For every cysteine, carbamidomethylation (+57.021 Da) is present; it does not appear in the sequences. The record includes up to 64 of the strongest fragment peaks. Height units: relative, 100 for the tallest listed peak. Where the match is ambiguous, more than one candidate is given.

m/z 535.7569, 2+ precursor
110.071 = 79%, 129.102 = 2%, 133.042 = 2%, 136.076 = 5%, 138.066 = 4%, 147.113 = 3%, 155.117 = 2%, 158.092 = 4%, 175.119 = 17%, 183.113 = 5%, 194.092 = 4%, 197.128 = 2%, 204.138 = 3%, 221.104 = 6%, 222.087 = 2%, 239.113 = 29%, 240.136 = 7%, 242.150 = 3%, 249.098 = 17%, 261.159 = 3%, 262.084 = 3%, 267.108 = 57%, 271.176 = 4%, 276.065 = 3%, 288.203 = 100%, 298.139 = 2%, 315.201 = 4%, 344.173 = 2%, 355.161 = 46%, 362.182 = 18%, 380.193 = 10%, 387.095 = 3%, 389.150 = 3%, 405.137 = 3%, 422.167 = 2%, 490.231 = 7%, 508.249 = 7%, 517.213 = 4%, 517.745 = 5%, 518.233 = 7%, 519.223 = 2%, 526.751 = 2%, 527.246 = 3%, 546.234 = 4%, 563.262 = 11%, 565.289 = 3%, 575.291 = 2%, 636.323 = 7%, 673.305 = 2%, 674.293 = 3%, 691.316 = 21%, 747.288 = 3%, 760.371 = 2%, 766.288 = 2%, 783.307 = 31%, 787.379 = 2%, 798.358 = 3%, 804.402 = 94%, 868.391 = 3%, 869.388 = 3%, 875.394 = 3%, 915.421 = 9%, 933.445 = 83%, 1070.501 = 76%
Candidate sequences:
* HELQCDLR, 0.99
Formula: C43H71N15O15S
Calculated mass: 1069.4975 Da
Measured neutral mass: 1069.499 Da
Order taken from the database: C5-D6
Ions assigned: 110.07 = imm(H); 133.04 = imm(C(cam)); 158.09 = y1-NH3; 175.12 = y1; 239.11 = a2; 242.15 = LQ internal; 249.10 = b2-H2O; 267.11 = b2; 271.18 = y2-NH3; 276.07 = CD internal; 288.20 = y2; 362.18 = b3-H2O; 380.19 = b3; 389.15 = CDL internal; 508.25 = b4; 526.75 = precursor-H2O++; 527.25 = precursor-NH3++; 546.23 = y4-NH3; 563.26 = y4; 673.31 = y5-H2O; 674.29 = y5-NH3; 691.32 = y5; 766.29 = b6-NH3; 783.31 = b6; 787.38 = y6-NH3; 804.40 = y6; 933.45 = y7; 1070.50 = precursor

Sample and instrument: Digestion enzyme: trypsin. Run on Orbitrap Fusion Lumos.